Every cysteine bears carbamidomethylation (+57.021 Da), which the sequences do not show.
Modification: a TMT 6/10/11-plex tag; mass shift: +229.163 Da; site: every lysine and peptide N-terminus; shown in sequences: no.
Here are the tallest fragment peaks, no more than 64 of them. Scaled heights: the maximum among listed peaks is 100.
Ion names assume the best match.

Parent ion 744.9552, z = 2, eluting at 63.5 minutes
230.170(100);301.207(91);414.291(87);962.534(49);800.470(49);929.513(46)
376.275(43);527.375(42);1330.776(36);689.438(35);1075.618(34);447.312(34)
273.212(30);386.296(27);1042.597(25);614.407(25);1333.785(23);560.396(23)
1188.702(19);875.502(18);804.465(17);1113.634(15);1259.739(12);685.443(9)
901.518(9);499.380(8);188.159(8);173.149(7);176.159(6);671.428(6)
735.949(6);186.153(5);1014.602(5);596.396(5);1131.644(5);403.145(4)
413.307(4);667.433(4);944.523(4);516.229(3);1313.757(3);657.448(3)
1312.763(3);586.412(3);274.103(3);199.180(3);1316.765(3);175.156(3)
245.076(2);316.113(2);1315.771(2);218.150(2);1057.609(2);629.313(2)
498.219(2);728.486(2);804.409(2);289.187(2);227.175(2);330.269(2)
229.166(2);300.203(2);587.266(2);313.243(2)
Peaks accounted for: 199.180: internal II-28, 227.175: internal II, 230.170: tag ion, 245.076: internal DE, 273.212: a1, 274.103: internal SAD, 301.207: b1, 316.113: internal ADE, 376.275: y1, 386.296: a2, 403.145: internal SADE, 414.291: b2, 447.312: y2, 499.380: a3, 527.375: b3, 560.396: y3, 586.412: a4, 596.396: b4-18, 614.407: b4, 657.448: a5, 667.433: b5-18, 671.428: y4-18, 685.443: b5, 689.438: y4, 735.949: p-18^2, 800.470: b6, 804.465: y5, 875.502: y6, 901.518: a7, 929.513: b7, 944.523: y7-18, 962.534: y7, 1014.602: a8, 1042.597: b8, 1057.609: y8-18, 1075.618: y8, 1113.634: b9, 1188.702: y9
Candidates, best first: {"AIISADELAK": "99%"}
Precursor error: -0.4 ppm; Explained intensity: 86%; Bonds covered: 9 of 9; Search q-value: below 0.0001; Protein: Spectrin alpha chain (alpha-Spec, P13395); Location: 385-394; Measured neutral mass: 1487.896 Da; Order not shown by the fragments: none

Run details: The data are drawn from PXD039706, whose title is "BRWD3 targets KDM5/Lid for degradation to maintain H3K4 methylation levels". Sample organism: Drosophila melanogaster. The sample was digested using trypsin. Spectra from Orbitrap Fusion, fragmentation method HCD.